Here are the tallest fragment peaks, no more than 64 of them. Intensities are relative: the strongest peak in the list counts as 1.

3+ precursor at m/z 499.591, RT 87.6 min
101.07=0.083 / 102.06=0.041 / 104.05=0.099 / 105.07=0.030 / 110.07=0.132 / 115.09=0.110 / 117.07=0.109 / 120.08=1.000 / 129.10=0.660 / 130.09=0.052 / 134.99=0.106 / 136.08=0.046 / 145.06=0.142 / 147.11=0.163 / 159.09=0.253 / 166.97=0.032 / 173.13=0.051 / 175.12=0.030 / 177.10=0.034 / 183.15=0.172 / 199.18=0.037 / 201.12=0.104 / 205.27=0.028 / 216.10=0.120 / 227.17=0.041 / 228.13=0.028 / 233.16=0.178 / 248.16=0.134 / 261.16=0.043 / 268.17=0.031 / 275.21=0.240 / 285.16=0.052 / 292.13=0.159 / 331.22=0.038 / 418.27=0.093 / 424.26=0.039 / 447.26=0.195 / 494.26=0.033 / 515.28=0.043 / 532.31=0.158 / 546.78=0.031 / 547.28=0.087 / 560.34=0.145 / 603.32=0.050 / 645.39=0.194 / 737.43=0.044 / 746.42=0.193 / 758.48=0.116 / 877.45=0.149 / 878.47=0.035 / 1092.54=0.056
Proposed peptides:
1. SGFLSQMWIGDKK 0.99
Modified residues: none; Elemental formula: C68H105N17O19S; Monoisotopic mass: 1495.7493 Da; Intensity explained: 69%; Bonds covered: 9 of 12; Source protein: Beta-galactosidase (lacZ, P00722); Residues: 763-775; Taxon: Escherichia coli; Specificity: one end was not made by the enzyme
Marked peaks: y1 at 147.11, y2 at 275.21, y4 at 447.26, y5 at 560.34, y6 at 746.42, y7 at 877.45, y9 at 1092.54, y9^2+ at 546.78, y10^2+ at 603.32, b2 at 145.06, b3 at 292.13, y1-H2O at 129.10, y1-NH3 at 130.09, y8-H2O^2+ at 494.26, a2 at 117.07, int. LS-CO at 173.13, int. LS at 201.12, int. SQ at 216.10, int. FL-CO at 233.16, int. FL at 261.16, imm. Q at 101.07, imm. M at 104.05, imm. F at 120.08, imm. W at 159.09

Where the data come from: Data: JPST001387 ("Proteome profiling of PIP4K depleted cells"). Sample organism: Homo sapiens. Recorded for this sample: strain: U2OS; material: cells. The protein sample was treated with trypsin for digestion. Instrument | Q Exactive.